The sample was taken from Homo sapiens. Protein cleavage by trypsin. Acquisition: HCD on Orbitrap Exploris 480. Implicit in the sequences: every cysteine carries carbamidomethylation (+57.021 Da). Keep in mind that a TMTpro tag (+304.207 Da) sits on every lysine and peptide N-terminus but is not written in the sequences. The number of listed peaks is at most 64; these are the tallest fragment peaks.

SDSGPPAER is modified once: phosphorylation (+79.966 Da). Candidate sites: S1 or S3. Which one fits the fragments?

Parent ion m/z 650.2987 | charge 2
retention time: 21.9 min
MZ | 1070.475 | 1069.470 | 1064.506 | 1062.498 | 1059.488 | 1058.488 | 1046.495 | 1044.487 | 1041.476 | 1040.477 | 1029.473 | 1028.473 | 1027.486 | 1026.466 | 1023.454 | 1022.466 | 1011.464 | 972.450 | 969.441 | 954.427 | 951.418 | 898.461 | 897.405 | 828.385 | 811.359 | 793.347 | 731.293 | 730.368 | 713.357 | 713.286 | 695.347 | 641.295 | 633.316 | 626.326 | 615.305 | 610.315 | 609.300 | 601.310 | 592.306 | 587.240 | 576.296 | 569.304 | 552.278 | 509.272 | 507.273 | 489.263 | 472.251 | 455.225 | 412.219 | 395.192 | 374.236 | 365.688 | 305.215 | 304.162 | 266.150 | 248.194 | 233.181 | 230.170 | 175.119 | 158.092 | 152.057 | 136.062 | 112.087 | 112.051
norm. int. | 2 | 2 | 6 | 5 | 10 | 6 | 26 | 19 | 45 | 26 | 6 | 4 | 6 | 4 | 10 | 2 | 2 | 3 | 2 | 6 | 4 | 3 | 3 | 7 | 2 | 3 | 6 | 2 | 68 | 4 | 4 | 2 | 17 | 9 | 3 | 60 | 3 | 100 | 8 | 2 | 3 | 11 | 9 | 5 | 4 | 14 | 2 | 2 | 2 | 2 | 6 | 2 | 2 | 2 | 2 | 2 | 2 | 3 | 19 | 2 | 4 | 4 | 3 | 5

b2 at 587.240, y7 at 713.357 and y8 at 828.385 will fit S1 but will not fit S3. Assigned site S1: S(+79.97)DSGPPAER.

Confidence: 0.99
Peak assignments:
ion	m/z
y1	175.119
y2	304.162
y4	472.251
y5	569.304
y6	626.326
y7	713.357
y8	828.385
b2	587.240
b4	731.293
y1-NH3	158.092
y4-NH3	455.225
y5-NH3	552.278
y6-NH3	609.300
y7-H2O	695.347
y8-NH3	811.359
b2-H3PO4	489.263
b3-H3PO4	576.296
b4-H3PO4	633.316
b4-H2O	713.286
b5-H3PO4	730.368
b7-H3PO4	898.461
p-H3PO4++	601.310
p-H2O++	641.295
int(PPA)	266.150
int(PPAE)	395.192
immonium R-NH3	112.087
whole tag	305.215